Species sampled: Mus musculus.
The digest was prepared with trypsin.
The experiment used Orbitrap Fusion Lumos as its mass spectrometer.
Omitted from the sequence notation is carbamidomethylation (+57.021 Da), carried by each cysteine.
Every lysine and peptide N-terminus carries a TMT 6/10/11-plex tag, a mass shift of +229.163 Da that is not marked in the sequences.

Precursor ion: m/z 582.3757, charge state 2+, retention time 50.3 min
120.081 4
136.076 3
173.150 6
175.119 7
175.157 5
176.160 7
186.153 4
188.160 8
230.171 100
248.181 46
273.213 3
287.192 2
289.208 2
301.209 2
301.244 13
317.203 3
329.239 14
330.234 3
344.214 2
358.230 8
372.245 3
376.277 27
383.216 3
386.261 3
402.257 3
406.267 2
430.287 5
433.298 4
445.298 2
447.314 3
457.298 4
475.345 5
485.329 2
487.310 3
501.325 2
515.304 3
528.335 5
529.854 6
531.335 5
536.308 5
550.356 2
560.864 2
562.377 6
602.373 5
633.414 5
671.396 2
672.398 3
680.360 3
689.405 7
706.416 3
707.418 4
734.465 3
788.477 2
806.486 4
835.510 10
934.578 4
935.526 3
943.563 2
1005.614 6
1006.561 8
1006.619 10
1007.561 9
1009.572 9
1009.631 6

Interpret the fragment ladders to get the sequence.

Given a precursor m/z of 582.3757 and a charge of 2+, the neutral mass equals 1162.737 Da.

Start at 19.018 (water plus a proton) and follow the y series from the C-terminus:
y1 376.277: +357.259 = K(+229.16)
y2 475.345: +99.068 = V
y3 562.377: +87.032 = S
y4 633.414: +71.037 = A
y5 734.465: +101.051 = T
y6 835.510: +101.045 = T
Gap from the last y ion to MH+: 328.23 = V with the terminal +229.16

b series read N-terminus first; origin at a proton (1.007):
b1 329.239: +328.232 = V with the terminal +229.16
b2 430.287: +101.048 = T
b3 531.335: +101.048 = T
b4 602.373: +71.038 = A
b5 689.405: +87.032 = S
b6 788.477: +99.072 = V
Delta (MH+ - H2O - last b): 357.26 = K(+229.16)

With a calculated mass of 1162.733 Da, VTTASVK is the matched peptide.

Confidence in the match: firm, 99%
Assignments: 376.277 (y1), 475.345 (y2), 562.377 (y3), 633.414 (y4), 734.465 (y5), 835.510 (y6), 329.239 (b1), 430.287 (b2), 531.335 (b3), 602.373 (b4), 689.405 (b5), 788.477 (b6), 671.396 (b5-H2O), 301.244 (a1), 230.171 (intact tag)